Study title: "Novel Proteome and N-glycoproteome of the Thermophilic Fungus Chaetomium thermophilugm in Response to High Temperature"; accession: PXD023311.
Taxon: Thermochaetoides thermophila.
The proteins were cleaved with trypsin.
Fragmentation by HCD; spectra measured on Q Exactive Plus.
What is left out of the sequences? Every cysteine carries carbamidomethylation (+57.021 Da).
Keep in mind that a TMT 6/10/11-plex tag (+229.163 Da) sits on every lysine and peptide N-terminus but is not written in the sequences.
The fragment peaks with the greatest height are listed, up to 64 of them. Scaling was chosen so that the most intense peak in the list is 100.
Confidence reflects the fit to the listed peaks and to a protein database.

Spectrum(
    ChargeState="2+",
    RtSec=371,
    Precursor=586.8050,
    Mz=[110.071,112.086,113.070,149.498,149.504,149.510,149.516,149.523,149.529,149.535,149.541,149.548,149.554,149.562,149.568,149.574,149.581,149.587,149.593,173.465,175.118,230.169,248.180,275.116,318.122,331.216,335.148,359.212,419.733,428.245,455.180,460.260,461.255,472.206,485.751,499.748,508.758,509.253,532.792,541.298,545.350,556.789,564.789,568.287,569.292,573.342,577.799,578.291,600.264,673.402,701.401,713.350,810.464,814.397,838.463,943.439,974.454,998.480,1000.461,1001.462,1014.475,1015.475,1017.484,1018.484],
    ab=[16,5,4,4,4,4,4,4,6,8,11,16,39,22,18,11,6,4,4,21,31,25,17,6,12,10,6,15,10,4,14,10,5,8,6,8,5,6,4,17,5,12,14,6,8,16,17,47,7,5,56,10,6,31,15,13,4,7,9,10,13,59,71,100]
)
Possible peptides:
* ETIQHCR (confidence 99%)
Formula: C45[13C]4H82N15[15N]O15S
Calculated mass: 1171.5971 Da
Cleavages seen: 6 of 6
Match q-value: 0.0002
Source protein: Putative dihydrodipicolinate protein (CTHT_0040680, G0SA18)
Position in protein: 151-157
Measured neutral mass: 1171.595 Da
Stretches of unproven order: none
Peak assignments: imm. H 110.07 | imm. R-NH3 112.09 | y1 175.12 | intact tag 230.17 | y2-NH3 318.12 | a1 331.22 | y2 335.15 | b1 359.21 | b5++ 419.73 | y3-NH3 455.18 | b2 460.26 | y3 472.21 | b6++ 499.75 | a3 545.35 | b3 573.34 | precursor-H2O++ 577.80 | precursor-NH3++ 578.29 | y4 600.26 | a4 673.40 | b4 701.40 | y5 713.35 | a5 810.46 | y6 814.40 | b5 838.46 | b6 998.48